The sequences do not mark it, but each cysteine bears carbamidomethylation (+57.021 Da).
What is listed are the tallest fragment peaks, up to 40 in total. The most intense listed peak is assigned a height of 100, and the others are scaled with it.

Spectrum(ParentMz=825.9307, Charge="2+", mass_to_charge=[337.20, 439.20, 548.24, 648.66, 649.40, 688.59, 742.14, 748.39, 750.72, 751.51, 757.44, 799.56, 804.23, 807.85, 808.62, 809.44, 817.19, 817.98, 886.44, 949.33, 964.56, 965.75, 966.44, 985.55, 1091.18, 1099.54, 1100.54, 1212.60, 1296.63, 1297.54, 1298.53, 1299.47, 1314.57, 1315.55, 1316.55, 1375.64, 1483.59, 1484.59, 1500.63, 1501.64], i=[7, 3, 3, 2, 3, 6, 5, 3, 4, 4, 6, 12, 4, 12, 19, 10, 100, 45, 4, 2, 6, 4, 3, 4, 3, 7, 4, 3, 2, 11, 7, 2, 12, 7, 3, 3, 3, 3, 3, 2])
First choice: QFYINVER(+6.02)EEWK(+4.03)
Assignment confidence: 99%
Lower-ranked matches: -
Calculated monoisotopic mass: 1649.8447 Da
Mass error: +1.3 ppm
Backbone bonds with an ion: 8 of 11
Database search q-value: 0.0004
Measured neutral mass: 1649.847 Da
Residues whose order the peaks leave open: Q1-F2, R8-E10
Identified fragments: 817.19 (p-H2O^2), 1314.57 (b10), 1297.54 (b10-NH3), 1315.55 (b10 13C), 1298.53 (b10-NH3 13C), 337.20 (y2), 1099.54 (y8), 757.44 (y5), 886.44 (y6), 1100.54 (y8 13C), 985.55 (y7), 1500.63 (b11), 748.39 (b6-NH3), 1212.60 (y9), 1483.59 (b11-NH3), 1484.59 (b11-NH3 13C), 439.20 (b3), 1375.64 (y10), 1501.64 (b11 13C), 1296.63 (b10-H2O)

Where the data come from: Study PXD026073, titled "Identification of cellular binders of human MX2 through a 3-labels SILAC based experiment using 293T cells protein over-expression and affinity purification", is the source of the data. Sample species: Homo sapiens. The proteins had been digested by trypsin. Data acquired on LTQ Orbitrap Velos. Low-resolution MS/MS; allow 0.5 m/z on fragment masses.